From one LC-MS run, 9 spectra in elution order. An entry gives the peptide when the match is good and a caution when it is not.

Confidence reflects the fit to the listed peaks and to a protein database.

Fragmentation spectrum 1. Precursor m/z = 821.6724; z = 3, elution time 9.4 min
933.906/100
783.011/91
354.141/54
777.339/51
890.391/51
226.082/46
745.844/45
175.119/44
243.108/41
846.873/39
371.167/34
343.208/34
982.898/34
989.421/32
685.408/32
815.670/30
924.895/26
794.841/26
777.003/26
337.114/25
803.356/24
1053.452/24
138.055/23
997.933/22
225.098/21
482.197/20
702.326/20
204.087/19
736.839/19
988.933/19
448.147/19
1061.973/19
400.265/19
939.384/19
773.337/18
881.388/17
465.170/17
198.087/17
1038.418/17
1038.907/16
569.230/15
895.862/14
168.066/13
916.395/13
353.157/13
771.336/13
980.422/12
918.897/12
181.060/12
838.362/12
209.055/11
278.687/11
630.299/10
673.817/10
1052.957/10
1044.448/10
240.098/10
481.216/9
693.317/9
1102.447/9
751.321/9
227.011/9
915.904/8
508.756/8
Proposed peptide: QNQQSSSDSGSS[Phospho]SSSEDERPKR - 0.40 / QNQQSSSDSGSSS[Phospho]SSEDERPKR - 0.25 / QNQQSSSDSGSSSS[Phospho]SEDERPKR - 0.20 / QNQQSSSDSGS[Phospho]SSSSEDERPKR - 0.05
Taxon: Homo sapiens
Peaks accounted for for the leading candidate:
933.906  y18-H3PO4++
354.141  b3-NH3
890.391  y17-H3PO4++
226.082  b2-NH3
745.844  y14-H3PO4++
175.119  y1
243.108  b2
846.873  y16-H3PO4++
371.167  b3
343.208  y5++
982.898  y18++
685.408  y5
815.670  precursor-H2O+++
794.841  y14++
803.356  y15-H3PO4++
997.933  y19-H3PO4++
225.098  b2-H2O
482.197  b4-NH3
702.326  y13-H3PO4++
1061.973  y20-H3PO4++
400.265  y3
939.384  y17++
1038.418  y19-NH3++
569.230  b5-NH3
895.862  y16++
353.157  b3-H2O
278.687  y4++
630.299  y11-H3PO4++
673.817  y12-H3PO4++
481.216  b4-H2O
1102.447  y20-NH3++
751.321  y13++
508.756  y8++

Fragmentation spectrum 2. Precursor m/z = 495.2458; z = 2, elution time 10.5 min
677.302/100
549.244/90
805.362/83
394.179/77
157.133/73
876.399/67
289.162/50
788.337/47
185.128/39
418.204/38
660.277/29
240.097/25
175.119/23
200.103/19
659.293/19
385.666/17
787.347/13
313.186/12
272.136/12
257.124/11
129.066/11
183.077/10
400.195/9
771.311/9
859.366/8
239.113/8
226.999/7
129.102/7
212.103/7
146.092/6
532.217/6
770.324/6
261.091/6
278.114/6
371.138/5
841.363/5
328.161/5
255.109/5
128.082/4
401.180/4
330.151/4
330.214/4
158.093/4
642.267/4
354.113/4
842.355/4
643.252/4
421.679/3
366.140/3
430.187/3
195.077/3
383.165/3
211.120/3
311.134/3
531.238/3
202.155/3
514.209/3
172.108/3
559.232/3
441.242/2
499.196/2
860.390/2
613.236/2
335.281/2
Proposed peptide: LAQQMENR - 0.99
Modified residues: none | Calculated monoisotopic mass: 988.4760 Da | Explained intensity: 82% | Taxon: Homo sapiens
Peaks accounted for:
677.302  y5
549.244  y4
805.362  y6
394.179  y6-H2O++
157.133  a2
876.399  y7
289.162  y2
788.337  y6-NH3
185.128  b2
418.204  y3
660.277  y5-NH3
175.119  y1
200.103  int AQ
659.293  y5-H2O
787.347  y6-H2O
313.186  b3
272.136  y2-NH3
257.124  int QQ
400.195  y3-H2O
859.366  y7-NH3
532.217  y4-NH3
261.091  int ME
328.161  int AQQ
401.180  y3-NH3
330.151  y5-H2O++
158.093  y1-NH3
430.187  y7-NH3++
531.238  y4-H2O
172.108  int AQ-CO
441.242  b4

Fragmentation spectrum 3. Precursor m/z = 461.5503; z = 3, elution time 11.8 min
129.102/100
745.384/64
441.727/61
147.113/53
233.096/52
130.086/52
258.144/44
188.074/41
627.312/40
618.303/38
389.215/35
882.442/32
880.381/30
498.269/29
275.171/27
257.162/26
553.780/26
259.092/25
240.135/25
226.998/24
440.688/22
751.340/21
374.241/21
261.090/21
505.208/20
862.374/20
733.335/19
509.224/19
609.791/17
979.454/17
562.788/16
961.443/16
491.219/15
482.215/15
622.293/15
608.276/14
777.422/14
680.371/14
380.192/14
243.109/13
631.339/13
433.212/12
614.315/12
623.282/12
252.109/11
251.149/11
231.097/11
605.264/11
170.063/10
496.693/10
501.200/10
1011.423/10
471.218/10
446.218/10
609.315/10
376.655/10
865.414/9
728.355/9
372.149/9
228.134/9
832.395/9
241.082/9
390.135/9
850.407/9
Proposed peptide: M[Oxidation]E[Dehydrated]ELHNQEVQK - 0.55 / M[Oxidation]EE[Dehydrated]LHNQEVQK - 0.30
Taxon: Homo sapiens
Peaks accounted for for the leading candidate:
129.102  y1-H2O
745.384  y6
441.727  y7++
147.113  y1
130.086  y1-NH3
258.144  y2-NH3
618.303  y10++
882.442  y7
498.269  y8++
275.171  y2
257.162  y2-H2O
553.780  y9-H2O++
440.688  b7++
374.241  y3
505.208  b8++
609.791  y10-NH3++
562.788  y9++
380.192  int ELH
243.109  int NQ
631.339  y5
433.212  y7-NH3++
614.315  y5-NH3
252.109  int HN
251.149  int LH
496.693  b8-NH3++
501.200  b4
471.218  int NQEV
376.655  b6++
865.414  y7-NH3
728.355  y6-NH3
372.149  int NQE
228.134  int VQ
241.082  int E[Dehydrated]E

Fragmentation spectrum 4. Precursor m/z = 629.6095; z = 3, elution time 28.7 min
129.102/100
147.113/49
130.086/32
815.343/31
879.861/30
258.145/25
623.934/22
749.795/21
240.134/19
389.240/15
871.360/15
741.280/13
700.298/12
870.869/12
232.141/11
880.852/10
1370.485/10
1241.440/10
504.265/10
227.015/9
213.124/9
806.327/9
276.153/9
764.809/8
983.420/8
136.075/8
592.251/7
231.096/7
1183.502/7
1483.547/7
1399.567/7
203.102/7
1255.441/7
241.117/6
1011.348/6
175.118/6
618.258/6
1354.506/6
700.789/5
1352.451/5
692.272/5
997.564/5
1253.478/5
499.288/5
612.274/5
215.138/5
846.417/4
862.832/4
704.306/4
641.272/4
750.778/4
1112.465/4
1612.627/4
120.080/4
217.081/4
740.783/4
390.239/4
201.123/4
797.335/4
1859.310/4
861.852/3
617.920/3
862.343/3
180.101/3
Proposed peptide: KETESEAEDNLDDLEK and a sodium ion in place of a proton (+21.982 Da), position not fixed by the fragments - 0.90
Taxon: Homo sapiens
Peaks accounted for:
129.102  y1-H2O
147.113  y1
130.086  y1-NH3
815.343  y14++
879.861  y15++
258.145  b2
623.934  precursor-NH3+++
749.795  b13++
240.134  b2-H2O
389.240  y3
871.360  y15-NH3++
741.280  b13-NH3++
700.298  y12++
870.869  b15++
504.265  y4
806.327  b14++
276.153  y2
764.809  y13++
983.420  y8
592.251  y10++
231.096  int ET
1183.502  y10
1399.567  y12
203.102  int ET-CO
241.117  b2-NH3
692.272  b12++
846.417  y7
704.306  b6
1112.465  y9
1612.627  y14-NH3
217.081  int ES
740.783  b13-H2O++
797.335  b14-H2O++
861.852  b15-H2O++
862.343  b15-NH3++
180.101  b3++

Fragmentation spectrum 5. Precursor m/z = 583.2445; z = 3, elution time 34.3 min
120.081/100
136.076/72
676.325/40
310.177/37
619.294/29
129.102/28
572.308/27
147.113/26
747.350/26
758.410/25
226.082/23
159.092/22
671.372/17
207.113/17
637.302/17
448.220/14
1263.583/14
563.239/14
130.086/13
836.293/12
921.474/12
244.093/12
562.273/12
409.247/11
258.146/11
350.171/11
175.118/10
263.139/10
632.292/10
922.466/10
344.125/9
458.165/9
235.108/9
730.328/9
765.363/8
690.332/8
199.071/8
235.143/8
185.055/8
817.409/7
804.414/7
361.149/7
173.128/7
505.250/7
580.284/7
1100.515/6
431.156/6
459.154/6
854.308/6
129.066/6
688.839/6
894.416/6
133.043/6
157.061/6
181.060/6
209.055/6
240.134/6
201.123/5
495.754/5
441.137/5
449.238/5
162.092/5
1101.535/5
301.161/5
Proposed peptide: no peptide assigned

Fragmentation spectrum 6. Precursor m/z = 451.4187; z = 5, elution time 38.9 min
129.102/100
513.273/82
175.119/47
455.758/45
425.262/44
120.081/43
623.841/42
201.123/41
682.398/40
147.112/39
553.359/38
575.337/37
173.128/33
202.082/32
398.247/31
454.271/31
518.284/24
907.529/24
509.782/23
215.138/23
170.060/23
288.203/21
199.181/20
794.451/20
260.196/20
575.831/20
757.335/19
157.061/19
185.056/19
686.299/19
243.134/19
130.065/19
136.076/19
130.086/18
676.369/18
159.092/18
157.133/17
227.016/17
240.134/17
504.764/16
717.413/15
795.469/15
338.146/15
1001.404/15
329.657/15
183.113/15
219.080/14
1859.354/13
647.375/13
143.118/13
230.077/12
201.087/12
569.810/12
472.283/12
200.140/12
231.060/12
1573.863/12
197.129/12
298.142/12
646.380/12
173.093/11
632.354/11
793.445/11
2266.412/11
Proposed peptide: KET[Dehydrated]ESEAEDNLDDLEKHLR - 0.25 / KE[Dehydrated]TESEAEDNLDDLEKHLR - 0.25 / KETES[Dehydrated]EAEDNLDDLEKHLR - 0.15 / KETESE[Dehydrated]AEDNLDDLEKHLR - 0.10
Peaks accounted for for the leading candidate:
513.273  y8++
175.119  y1
455.758  y7++
425.262  y3
682.398  y5
553.359  y4
398.247  y6++
288.203  y2
757.335  b7
686.299  b6
240.134  b2-H2O
504.764  y8-NH3++
1001.404  b9
569.810  y9++

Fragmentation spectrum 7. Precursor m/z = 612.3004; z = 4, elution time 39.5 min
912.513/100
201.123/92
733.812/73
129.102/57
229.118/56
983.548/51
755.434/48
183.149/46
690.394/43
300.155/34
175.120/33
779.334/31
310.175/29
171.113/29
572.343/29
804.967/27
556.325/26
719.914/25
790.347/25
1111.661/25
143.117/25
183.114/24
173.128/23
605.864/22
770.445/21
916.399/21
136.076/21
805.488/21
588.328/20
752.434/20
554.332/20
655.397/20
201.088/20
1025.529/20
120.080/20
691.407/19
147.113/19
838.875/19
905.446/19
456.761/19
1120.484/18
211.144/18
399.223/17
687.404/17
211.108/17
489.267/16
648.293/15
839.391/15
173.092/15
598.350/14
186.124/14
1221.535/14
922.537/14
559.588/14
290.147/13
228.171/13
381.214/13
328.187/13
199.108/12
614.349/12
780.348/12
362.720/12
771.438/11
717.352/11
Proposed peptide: K[Carbamidomethyl]LTATPTPLGGMTGFHMQTEDR - 0.50 / [Carbamidomethyl]-KLTATPTPLGGMTGFHMQTEDR - 0.20
Peaks accounted for for the leading candidate:
733.812  y13++
300.155  int TPT
175.120  y1
779.334  y6
572.343  b5
790.347  y14++
770.445  b7
916.399  y7
752.434  b7-H2O
554.332  b5-H2O
120.080  Imm-F
838.875  y15++
1120.484  y9
648.293  y5
1221.535  y10
559.588  y15+++
290.147  y2

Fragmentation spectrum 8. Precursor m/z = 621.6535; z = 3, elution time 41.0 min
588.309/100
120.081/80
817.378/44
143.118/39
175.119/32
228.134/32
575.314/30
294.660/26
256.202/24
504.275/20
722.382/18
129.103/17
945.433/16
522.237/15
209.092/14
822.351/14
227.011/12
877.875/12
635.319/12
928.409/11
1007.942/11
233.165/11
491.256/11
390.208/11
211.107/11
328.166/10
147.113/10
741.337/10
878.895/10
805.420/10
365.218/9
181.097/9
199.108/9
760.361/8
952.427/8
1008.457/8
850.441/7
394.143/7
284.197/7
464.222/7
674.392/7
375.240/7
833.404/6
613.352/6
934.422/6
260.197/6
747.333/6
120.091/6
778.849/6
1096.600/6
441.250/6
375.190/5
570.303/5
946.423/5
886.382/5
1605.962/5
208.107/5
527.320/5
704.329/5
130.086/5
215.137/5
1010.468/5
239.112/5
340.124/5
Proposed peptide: [Carbamidomethyl]-IIKDFMIQGGDPTGTGR - 0.65
Peaks accounted for:
588.309  y6
120.081  Imm-F
817.378  y9
143.118  a1
175.119  y1
294.660  y6++
256.202  a2
945.433  y10
522.237  int KDFM
928.409  y10-NH3
491.256  y5
390.208  y4
805.420  b6
181.097  int PT-H2O
199.108  int PT
760.361  y8
394.143  int DFM
284.197  b2
464.222  y10-H2O++
674.392  b5
570.303  y6-H2O
527.320  b4

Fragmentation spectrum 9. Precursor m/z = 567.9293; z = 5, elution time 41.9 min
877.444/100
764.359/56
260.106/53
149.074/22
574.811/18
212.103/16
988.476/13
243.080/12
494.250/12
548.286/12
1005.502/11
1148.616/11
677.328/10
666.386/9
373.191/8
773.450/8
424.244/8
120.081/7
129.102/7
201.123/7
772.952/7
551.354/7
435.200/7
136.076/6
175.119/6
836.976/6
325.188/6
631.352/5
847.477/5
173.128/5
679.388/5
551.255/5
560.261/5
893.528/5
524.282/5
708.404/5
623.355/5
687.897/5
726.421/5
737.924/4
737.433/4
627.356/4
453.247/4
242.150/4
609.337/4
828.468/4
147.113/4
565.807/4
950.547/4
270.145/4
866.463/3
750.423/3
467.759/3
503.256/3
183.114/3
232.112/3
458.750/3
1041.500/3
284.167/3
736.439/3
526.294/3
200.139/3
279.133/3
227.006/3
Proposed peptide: VTIAQGGVLPNIQAVLLPK[Carbamidomethyl]KTESHHK - 0.50 / VTIAQGGVLPNIQAVLLPKK[Carbamidomethyl]TESHHK - 0.10 / VTIAQGGVLPNIQAVLLPKKTESH[Carbamidomethyl]HK - 0.05
Peaks accounted for for the leading candidate:
574.811  y9++
1148.616  y9
666.386  y17+++
773.450  y13++ M+1
129.102  y1-H2O
201.123  b2
772.952  y13++
836.976  y14++
325.188  int LPN
631.352  y10++
173.128  a2
679.388  y11-NH3++
893.528  y15++
524.282  int PNIQA
708.404  b8-H2O
623.355  int PNIQAV
687.897  y11++
726.421  b8
737.433  y12++
627.356  b7
453.247  int PNIQ
609.337  b7-H2O
828.468  y14-NH3++
147.113  y1
565.807  y9-H2O++
950.547  y16++
866.463  y7
183.114  b2-H2O
284.167  y2
526.294  y8++

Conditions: The sample analysed here came from Homo sapiens. The proteins underwent trypsin digestion. Data were collected with HCD fragmentation on Orbitrap Exploris 480.